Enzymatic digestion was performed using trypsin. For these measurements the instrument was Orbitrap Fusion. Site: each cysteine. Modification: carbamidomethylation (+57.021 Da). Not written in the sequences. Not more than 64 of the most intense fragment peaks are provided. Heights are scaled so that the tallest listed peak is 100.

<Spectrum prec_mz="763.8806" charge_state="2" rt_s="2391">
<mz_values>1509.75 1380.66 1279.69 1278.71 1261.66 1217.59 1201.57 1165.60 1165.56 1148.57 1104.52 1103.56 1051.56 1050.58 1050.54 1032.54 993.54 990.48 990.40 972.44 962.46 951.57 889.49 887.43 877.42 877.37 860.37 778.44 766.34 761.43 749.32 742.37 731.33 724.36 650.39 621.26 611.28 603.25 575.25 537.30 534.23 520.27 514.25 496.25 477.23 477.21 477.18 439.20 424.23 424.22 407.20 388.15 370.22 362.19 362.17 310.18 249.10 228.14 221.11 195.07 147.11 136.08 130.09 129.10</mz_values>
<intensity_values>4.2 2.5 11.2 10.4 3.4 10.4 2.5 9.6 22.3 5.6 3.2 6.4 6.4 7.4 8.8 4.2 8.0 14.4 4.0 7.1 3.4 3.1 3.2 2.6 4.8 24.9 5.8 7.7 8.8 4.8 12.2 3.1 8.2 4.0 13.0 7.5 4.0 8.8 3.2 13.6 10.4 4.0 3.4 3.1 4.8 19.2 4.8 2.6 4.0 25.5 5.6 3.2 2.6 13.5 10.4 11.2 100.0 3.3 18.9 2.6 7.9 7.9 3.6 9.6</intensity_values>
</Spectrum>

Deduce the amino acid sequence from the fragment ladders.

Taking the precursor at m/z 763.8806 with its charge of 2+, we get a neutral mass of 1525.747 Da.

Reading the y ions from the C-terminus, with water plus a proton (19.018) as the start:
y1 147.11: +128.09 = K
y2 310.18: +163.07 = Y
y3 424.22: +114.04 = N
y4 537.30: +113.08 = L/I
y5 650.39: +113.09 = L/I
y6 778.44: +128.05 = Q
y8 993.54: +215.10 = a gap that fits N + T, or Q + S (order open)
y10 1165.60: +172.06 = a gap that fits D + G (order open)
How far from the last y ion to MH+? 361.15 = a gap that this step does not resolve

Starting from a proton (1.007), the b series reads from the N-terminus:
b2 249.10: +248.09 = a gap that fits M(+15.99) + T (order open)
b3 362.19: +113.09 = L/I
b4 477.21: +115.02 = D
b5 534.23: +57.02 = G
b6 621.26: +87.03 = S
b7 749.32: +128.06 = Q
b8 877.37: +128.05 = Q
b? 1103.56: +226.19 = a gap that this step does not resolve
b? 1217.59: +114.03 = N
b? 1380.66: +163.07 = Y
MH+ less water exceeds the last b ion by 128.08, corresponding to K

Partial sequence: <gap 248.09>LDGSQQLLNYK. Any L could be I.

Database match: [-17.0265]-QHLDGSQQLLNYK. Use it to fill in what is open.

[-17.0265]-QH accounts for the 248.09 gap (calc. 248.091).
Whole peptide: calculated 1525.753 Da, measured 1525.747.

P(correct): 0.99
Annotation: 249.10 is b2 | 424.22 is y3 | 877.37 is b8 | 477.21 is b4 | 221.11 is a2 | 990.48 is b9 | 537.30 is y4 | 362.19 is b3 | 650.39 is y5 | 749.32 is b7 | 310.18 is y2 | 534.23 is b5 | 1217.59 is b11 | 129.10 is y1-H2O | 1165.60 is y10 | 603.25 is b6-H2O | 1050.54 is y9 | 993.54 is y8 | 147.11 is y1 | 136.08 is immonium Y | 778.44 is y6 | 621.26 is b6 | 972.44 is b9-H2O | 1103.56 is b10 | 860.37 is b8-NH3 | 407.20 is y3-NH3 | 1148.57 is y10-NH3 | 761.43 is y6-NH3 | 1032.54 is y9-H2O | 520.27 is y4-NH3 | 1261.66 is y11-NH3 | 228.14 is int LN | 388.15 is int DGSQ | 889.49 is y7-NH3 | 1380.66 is b12